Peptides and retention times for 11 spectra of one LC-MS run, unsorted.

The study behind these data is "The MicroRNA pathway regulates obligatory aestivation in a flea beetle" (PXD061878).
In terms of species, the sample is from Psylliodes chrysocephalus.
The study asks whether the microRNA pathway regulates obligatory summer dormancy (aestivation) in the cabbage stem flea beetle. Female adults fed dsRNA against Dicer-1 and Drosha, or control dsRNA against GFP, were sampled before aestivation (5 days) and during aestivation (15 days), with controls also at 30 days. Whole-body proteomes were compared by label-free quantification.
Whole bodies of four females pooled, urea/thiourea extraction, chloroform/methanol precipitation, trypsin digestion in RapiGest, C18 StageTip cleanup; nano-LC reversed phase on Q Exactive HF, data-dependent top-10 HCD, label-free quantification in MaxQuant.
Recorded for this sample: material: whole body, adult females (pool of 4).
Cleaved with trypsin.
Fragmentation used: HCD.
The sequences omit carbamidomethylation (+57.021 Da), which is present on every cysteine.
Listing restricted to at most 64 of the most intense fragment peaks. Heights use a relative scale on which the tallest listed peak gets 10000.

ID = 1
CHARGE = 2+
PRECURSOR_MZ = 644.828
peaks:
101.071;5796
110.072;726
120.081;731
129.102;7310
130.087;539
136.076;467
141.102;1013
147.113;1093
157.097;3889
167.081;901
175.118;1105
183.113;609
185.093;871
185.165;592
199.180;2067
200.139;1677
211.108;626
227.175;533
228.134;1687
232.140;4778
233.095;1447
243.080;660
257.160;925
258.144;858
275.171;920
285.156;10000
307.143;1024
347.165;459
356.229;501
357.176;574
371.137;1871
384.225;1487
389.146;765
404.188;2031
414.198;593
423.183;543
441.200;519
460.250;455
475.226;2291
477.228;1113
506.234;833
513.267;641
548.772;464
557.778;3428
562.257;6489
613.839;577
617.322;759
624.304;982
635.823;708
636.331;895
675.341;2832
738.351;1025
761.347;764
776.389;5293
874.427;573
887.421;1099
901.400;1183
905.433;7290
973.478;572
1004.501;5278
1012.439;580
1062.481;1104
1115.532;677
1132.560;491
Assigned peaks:
ion	m/z
y1 +R	175.118
y2 +G	232.140
y3 +D	347.165
y4 +G	404.188
y5 +A	475.226
y6 +S	562.257
y7 +L	675.341
y8 +T	776.389
y9 +E	905.433
y10 +V	1004.501
y11 +Q	1132.560
b2 +GV	157.097
b3 +Q	285.156
b4 +V	384.225
b5 +E	513.267
y9-H2O	887.421
y11-NH3	1115.532
y11-H2O++	557.778
a2	129.102
a3	257.160
a4	356.229
precursor-H2O++	635.823
int VQ-CO	200.139
int VQ	228.134
int QVE	357.176
immonium Q	101.071
Candidate: GVQVETLSAGDGR (99%)
RT: 24.9 min

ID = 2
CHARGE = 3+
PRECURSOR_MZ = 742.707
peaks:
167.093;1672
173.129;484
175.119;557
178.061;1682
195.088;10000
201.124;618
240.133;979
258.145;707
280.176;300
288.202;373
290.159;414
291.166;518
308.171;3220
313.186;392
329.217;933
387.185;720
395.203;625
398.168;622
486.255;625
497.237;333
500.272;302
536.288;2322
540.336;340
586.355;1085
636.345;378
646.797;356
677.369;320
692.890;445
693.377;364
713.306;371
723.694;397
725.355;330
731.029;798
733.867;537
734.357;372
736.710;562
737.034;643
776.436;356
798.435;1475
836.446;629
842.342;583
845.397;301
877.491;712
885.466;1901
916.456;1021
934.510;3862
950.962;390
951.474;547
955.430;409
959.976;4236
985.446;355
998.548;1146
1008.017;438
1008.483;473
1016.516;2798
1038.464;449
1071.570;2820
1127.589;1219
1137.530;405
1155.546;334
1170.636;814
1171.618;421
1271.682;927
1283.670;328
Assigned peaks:
ion	m/z
y1 +R	175.119
y5	677.369
y6 +V	776.436
y7 +T	877.491
y8 +G	934.510
y9 +H	1071.570
y9++	536.288
y10 +V	1170.636
y11 +T	1271.682
y11++	636.345
y12++ +L	692.890
y15++ +SAE	836.446
y16++ +C	916.456
y17++ +S	959.976
y18++ +I	1016.516
b2 +GH	195.088
b3 +I	308.171
b4 +S	395.203
b7 +CSA	713.306
b8 +E	842.342
b9 +L	955.430
b11 +TV	1155.546
y17-H2O++	950.962
b3-H2O	290.159
b10-H2O	1038.464
b11-H2O	1137.530
a2	167.093
a3	280.176
precursor-H2O+++	736.710
precursor-NH3+++	737.034
int IS-CO	173.129
int IS	201.124
int GTV-H2O	240.133
int GTV	258.145
Candidate: GHISCSAELTVHGTVNQLFR (99%)
RT: 39.4 min

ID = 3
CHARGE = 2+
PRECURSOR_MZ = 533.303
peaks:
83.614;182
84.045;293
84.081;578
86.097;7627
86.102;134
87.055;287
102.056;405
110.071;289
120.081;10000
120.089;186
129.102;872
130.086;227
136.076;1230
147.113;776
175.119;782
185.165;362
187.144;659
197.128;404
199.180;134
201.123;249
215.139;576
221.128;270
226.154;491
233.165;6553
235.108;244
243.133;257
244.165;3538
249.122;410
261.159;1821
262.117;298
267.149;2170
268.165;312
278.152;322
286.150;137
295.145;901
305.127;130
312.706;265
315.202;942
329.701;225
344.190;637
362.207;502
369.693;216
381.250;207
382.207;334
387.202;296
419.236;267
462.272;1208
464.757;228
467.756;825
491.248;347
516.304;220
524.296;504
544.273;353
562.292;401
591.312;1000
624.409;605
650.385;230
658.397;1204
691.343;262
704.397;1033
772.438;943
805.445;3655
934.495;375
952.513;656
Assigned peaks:
ion	m/z
y1 +K	147.113
y2 +P	244.165
y3 +A	315.202
y4 +F	462.272
y5 +E	591.312
y6 +L	704.397
y7 +T	805.445
y8 +F	952.513
b2 +LF	261.159
b3 +T	362.207
y1-H2O	129.102
y1-NH3	130.086
y2-H2O	226.154
y6-NH3++	344.190
y8-H2O	934.495
y8-H2O++	467.756
a2	233.165
precursor-H2O++	524.296
int TL-CO	187.144
int TL-H2O	197.128
int TL	215.139
int FT-CO	221.128
int LE	243.133
int FT	249.122
int FTLE	491.248
immonium E-H2O	84.045
immonium K-NH3	84.081
immonium L/I	86.097
immonium E	102.056
immonium F	120.081
Candidate: LFTLEFAPK (99%)
RT: 56.3 min

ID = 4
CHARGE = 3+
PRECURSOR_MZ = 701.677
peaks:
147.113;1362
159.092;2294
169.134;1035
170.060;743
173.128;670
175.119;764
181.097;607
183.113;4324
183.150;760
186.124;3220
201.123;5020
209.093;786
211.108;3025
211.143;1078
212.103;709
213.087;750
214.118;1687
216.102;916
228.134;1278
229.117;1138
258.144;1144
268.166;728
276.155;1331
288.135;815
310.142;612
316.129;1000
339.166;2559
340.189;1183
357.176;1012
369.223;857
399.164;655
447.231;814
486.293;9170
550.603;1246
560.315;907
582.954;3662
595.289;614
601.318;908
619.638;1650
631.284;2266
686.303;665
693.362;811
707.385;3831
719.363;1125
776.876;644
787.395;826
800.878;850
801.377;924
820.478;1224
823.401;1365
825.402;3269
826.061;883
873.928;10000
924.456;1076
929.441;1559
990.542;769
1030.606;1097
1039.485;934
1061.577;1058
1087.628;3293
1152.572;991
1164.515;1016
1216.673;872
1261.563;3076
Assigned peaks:
ion	m/z
y1 +K	147.113
y2 +E	276.155
y4 +PL	486.293
y5 +D	601.318
y6 +W	787.395
y7 +H	924.456
y8 +D	1039.485
y9 +L	1152.572
y11++ +WV	719.363
y12++ +D	776.876
y13++ +P	825.402
y14++ +P	873.928
y14+++	582.954
b2 +EV	229.117
b3 +Q	357.176
y2-H2O	258.144
y15-NH3++	929.441
b2-H2O	211.108
b3-H2O	339.166
a2	201.123
int PL-CO	183.150
int PL	211.143
int PD	213.087
int VQ	228.134
int PPD	310.142
int PLE	340.189
int PDW	399.164
int PPDWV	595.289
immonium W	159.092
Candidate: EVQPPDWVLDHWDPLEK (99%)
RT: 72.0 min

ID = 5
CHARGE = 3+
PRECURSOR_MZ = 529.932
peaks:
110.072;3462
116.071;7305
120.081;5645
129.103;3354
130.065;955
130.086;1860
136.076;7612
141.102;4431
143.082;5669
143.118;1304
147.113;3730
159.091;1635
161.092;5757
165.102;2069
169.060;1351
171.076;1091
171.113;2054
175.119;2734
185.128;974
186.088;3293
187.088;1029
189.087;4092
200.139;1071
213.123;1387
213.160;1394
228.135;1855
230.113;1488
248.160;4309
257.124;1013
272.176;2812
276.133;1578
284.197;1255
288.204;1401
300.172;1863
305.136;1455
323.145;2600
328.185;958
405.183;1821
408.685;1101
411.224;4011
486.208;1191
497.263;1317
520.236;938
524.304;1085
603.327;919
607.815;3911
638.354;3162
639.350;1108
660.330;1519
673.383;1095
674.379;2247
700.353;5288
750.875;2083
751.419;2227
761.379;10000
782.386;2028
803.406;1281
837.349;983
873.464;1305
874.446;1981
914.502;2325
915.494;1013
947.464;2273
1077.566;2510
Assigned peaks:
ion	m/z
y1 +K	147.113
y2 +T	248.160
y3 +Y	411.224
y4 +I	524.304
y5 +N	638.354
y7 +YL	914.502
y8 +Y	1077.566
y9++ +H	607.815
y11++ +GQ	700.353
y12++ +T	750.875
b2 +ST	189.087
b7	837.349
y1-H2O	129.103
y1-NH3	130.086
y2-NH3++	116.071
b2-H2O	171.076
a2	161.092
int GQ	186.088
int LN-CO	200.139
int LN	228.135
int GQH	323.145
int GQHY	486.208
immonium H	110.072
immonium Y	136.076
Candidate: STGQHYYLNIYTK (99%)
RT: 28.8 min

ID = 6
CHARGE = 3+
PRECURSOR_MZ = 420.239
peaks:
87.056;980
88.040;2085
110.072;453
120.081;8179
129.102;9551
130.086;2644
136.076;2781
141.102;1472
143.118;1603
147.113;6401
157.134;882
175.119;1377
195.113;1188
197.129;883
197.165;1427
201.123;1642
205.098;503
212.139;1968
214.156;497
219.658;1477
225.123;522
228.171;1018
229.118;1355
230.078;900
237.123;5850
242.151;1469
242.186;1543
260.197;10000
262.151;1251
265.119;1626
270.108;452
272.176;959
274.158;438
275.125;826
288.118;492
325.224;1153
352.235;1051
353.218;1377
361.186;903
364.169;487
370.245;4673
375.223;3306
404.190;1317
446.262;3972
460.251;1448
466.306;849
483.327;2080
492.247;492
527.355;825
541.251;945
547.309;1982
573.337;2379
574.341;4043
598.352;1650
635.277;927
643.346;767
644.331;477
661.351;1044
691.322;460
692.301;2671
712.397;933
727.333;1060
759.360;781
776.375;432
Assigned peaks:
ion	m/z
y1 +K	147.113
y2 +I	260.197
y3 +D	375.223
y4 +A	446.262
y5 +T	547.309
y5++	274.158
y6 +N	661.351
y7 +D	776.375
b2 +KI	242.186
b3 +Q	370.245
b4 +I	483.327
b5 +D	598.352
b6 +N	712.397
y1-H2O	129.102
y1-NH3	130.086
y6-H2O	643.346
b3-H2O	352.235
b3-NH3	353.218
b4-NH3	466.306
int TAD-H2O	270.108
int TAD	288.118
immonium N	87.056
immonium D	88.040
Candidate: KIQIDNTADIK (99%)
RT: 20.6 min

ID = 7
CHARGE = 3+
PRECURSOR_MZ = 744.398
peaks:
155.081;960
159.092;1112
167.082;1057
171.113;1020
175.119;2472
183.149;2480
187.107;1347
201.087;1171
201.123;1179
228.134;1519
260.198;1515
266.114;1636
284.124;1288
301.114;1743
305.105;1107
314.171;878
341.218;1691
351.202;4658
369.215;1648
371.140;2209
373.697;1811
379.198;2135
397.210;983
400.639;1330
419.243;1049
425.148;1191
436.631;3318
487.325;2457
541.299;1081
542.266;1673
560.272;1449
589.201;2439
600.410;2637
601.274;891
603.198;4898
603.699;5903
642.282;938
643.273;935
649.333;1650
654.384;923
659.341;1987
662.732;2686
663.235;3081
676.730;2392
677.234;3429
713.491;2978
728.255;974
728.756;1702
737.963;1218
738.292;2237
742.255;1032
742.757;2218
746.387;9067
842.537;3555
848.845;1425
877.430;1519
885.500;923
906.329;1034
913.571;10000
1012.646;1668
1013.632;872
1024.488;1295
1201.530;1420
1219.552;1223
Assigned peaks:
ion	m/z
y2 +LK	260.198
y4 +NI	487.325
y5 +I	600.410
y6 +I	713.491
y7 +E	842.537
y8 +A	913.571
y9 +V	1012.646
b3 +EGP	284.124
b4 +I	397.210
b5 +Y	560.272
b6 +V	659.341
b11	1219.552
b3-H2O	266.114
b4-H2O	379.198
b5-H2O	542.266
b11-H2O	1201.530
a4	369.215
int AEI	314.171
int IIN	341.218
Candidate: EGPIYVTDENTVAEIINILK (99%)
RT: 87.6 min

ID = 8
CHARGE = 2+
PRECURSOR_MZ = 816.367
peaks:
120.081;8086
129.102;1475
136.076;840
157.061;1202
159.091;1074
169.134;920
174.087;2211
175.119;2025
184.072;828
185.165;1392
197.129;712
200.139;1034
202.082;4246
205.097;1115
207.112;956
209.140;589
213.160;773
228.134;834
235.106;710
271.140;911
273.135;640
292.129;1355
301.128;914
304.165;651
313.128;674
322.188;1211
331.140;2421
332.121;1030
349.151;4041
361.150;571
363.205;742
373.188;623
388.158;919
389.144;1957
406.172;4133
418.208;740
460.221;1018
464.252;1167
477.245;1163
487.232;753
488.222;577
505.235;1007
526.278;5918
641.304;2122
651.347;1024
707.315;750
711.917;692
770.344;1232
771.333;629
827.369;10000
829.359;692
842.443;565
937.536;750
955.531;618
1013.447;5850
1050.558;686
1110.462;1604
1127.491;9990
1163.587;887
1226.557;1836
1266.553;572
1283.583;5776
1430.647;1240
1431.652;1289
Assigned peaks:
ion	m/z
y1 +R	175.119
y2 +F	322.188
y4 +GF	526.278
y5 +D	641.304
y6 +E	770.344
y7 +G	827.369
y8 +W	1013.447
y9 +N	1127.491
y10 +V	1226.557
y11 +G	1283.583
y12 +F	1430.647
b2 +NS	202.082
b3 +F	349.151
b4 +G	406.172
b5 +V	505.235
y9-NH3	1110.462
y11-NH3	1266.553
y12-NH3++	707.315
b2-H2O	184.072
b3-H2O	331.140
b3-NH3	332.121
b4-H2O	388.158
b4-NH3	389.144
b5-H2O	487.232
a2	174.087
a5	477.245
int FG	205.097
int SF-CO	207.112
int SF	235.106
int GVN	271.140
int NW-CO	273.135
int SFG	292.129
int NW	301.128
int FGV	304.165
int FGVN	418.208
immonium F	120.081
immonium W	159.091
y12 iso1	1431.652
Candidate: NSFGVNWGEDGFFR (99%)
RT: 67.4 min

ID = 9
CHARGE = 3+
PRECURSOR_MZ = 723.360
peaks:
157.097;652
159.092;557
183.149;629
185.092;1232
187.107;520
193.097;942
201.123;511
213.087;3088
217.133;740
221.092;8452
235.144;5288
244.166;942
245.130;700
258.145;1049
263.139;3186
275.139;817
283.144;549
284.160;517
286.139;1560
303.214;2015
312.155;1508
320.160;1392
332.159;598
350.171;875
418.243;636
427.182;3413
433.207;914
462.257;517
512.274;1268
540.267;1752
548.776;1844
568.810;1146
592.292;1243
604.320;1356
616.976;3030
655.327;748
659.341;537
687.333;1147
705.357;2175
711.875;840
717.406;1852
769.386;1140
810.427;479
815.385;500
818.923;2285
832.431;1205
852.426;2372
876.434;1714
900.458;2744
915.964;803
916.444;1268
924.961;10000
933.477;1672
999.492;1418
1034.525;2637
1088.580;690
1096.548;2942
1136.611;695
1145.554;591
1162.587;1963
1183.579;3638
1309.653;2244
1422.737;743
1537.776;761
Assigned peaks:
ion	m/z
y2 +RK	303.214
y3 +D	418.243
y4 +W	604.320
y5 +L	717.406
y6 +D	832.431
y7 +T	933.477
y8 +T	1034.525
y9 +Q	1162.587
y10 +F	1309.653
y10++	655.327
y11 +L	1422.737
y11++	711.875
y12 +D	1537.776
y12++	769.386
y13++ +V	818.923
y14++ +D	876.434
y15++ +P	924.961
y15+++	616.976
b2 +YG	221.092
b3 +V	320.160
y9-NH3	1145.554
y15-H2O++	915.964
a2	193.097
int GV	157.097
int PD-CO	185.092
int PD	213.087
int VPD	312.155
int PDVD	427.182
int PDVDL	540.267
int PDVDLF	687.333
immonium W	159.092
Candidate: YGVPDVDLFQTTDLWDRK (99%)
RT: 71.7 min

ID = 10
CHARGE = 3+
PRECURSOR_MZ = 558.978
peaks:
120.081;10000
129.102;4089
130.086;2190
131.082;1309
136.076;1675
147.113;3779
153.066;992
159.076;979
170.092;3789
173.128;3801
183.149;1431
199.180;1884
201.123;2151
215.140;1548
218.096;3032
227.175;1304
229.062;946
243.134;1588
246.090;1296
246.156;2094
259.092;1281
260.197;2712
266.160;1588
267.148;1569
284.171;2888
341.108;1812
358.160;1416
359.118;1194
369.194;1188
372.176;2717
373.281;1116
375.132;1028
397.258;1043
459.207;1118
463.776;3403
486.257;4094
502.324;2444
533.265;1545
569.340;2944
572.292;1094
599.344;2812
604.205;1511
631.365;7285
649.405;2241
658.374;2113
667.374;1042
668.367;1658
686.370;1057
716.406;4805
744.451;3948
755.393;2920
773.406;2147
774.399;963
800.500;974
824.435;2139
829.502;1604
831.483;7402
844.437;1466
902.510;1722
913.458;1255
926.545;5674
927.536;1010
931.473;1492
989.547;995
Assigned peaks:
ion	m/z
y1 +K	147.113
y2 +I	260.197
y3 +L	373.281
y4 +E	502.324
y5 +E	631.365
y6 +L	744.451
y7 +S	831.483
y8 +A	902.510
y9 +S	989.547
b4	486.257
b5 +L	599.344
b6 +S	686.370
b7 +S	773.406
b8 +A	844.437
b9 +S	931.473
y1-H2O	129.102
y1-NH3	130.086
b6-H2O	668.367
b7-H2O	755.393
b9-H2O	913.458
a6	658.374
int LDE	358.160
int LEE	372.176
int SLEE	459.207
Candidate: KLDELSSASLEELIK (99%)
Probably mixed in: NMENDFPLFTAIHK, charge 3, m/z 559.61; its peaks: b2 246.090, y2 284.171, b3 375.132, y3 397.258, y5 569.340, b5 604.205, y6 716.406, y8 926.545
RT: 56.5 min

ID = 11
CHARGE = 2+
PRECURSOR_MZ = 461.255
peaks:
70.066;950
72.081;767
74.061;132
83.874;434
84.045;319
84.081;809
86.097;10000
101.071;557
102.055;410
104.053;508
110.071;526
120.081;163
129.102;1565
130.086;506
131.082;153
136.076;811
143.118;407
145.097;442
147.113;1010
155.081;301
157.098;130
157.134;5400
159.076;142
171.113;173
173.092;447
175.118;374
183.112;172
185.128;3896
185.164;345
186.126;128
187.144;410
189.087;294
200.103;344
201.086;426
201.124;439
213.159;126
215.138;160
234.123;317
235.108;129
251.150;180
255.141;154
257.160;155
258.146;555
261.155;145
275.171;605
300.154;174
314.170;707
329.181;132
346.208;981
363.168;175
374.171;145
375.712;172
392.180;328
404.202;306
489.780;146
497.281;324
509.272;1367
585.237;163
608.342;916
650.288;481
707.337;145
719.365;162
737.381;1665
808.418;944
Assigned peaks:
ion	m/z
y1 +K	147.113
y2 +Q	275.171
y3 +A	346.208
y4 +Y	509.272
y4++	255.141
y5 +V	608.342
y6 +E	737.381
y7 +A	808.418
b2 +LA	185.128
b3 +E	314.170
y1-H2O	129.102
y1-NH3	130.086
y2-H2O	257.160
y2-NH3	258.146
y3-NH3	329.181
y6-H2O	719.365
a2	157.134
int AE-CO	173.092
int AQ	200.103
int AE	201.086
int YA	235.108
int AEV	300.154
int YAQ	363.168
int EVY-H2O	374.171
int EVY	392.180
immonium V	72.081
immonium E-H2O	84.045
immonium K-NH3	84.081
immonium L/I	86.097
immonium Q	101.071
immonium E	102.055
immonium Y	136.076
Candidate: LAEVYAQK (99%)
RT: 17.9 min